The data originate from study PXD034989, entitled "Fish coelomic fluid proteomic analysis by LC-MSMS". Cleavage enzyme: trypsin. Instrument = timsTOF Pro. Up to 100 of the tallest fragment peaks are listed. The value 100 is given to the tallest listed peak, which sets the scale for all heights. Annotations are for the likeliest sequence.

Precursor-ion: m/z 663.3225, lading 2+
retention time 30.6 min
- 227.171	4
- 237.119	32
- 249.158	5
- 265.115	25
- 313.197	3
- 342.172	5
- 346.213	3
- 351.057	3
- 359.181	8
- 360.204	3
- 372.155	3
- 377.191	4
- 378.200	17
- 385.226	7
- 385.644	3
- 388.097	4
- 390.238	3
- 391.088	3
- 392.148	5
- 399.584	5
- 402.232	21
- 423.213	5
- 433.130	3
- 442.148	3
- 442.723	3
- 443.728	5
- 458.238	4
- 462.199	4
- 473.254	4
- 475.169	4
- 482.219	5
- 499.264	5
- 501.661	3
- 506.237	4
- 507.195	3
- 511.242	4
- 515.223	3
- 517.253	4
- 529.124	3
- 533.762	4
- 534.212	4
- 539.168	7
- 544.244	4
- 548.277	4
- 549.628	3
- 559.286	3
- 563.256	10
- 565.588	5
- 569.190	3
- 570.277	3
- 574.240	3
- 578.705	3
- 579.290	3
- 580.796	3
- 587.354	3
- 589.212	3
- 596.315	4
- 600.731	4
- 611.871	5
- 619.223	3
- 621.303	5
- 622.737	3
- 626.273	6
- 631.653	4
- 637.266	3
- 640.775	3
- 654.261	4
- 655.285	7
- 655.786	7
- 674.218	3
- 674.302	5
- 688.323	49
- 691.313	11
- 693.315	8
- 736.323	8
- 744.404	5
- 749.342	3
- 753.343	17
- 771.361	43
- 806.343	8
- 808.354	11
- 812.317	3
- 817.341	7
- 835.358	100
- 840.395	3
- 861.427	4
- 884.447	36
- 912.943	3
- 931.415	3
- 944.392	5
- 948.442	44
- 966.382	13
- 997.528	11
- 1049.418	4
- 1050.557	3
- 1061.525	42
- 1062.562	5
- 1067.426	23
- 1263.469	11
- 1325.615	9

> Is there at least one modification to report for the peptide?
Reportable modification: yes; oxidation on M5.

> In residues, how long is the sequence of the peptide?
A total of 12 residues.

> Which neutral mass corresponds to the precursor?
1324.630 Da. Working: subtract the proton mass 1.00728 from the m/z, then multiply by 2.

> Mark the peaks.
  237.119 a2
  265.115 b2
  378.200 b3
  390.238 int. YLI
  402.232 y4
  517.253 y5
  688.323 y7
  771.361 y8-CH4SO
  817.341 y8-H2O
  835.358 y8
  884.447 y9-CH4SO
  931.415 y9-NH3
  948.442 y9
  997.528 y10-CH4SO
  1061.525 y10

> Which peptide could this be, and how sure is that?
TYLIM(ox)GNDGPTK
Posterior probability: 0.99

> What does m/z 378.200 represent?
m/z 378.200 is labelled b3, which refers to the first 3 residues (TYL), charge 1+.

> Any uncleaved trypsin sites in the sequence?
No, none.

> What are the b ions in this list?
b2 and b3.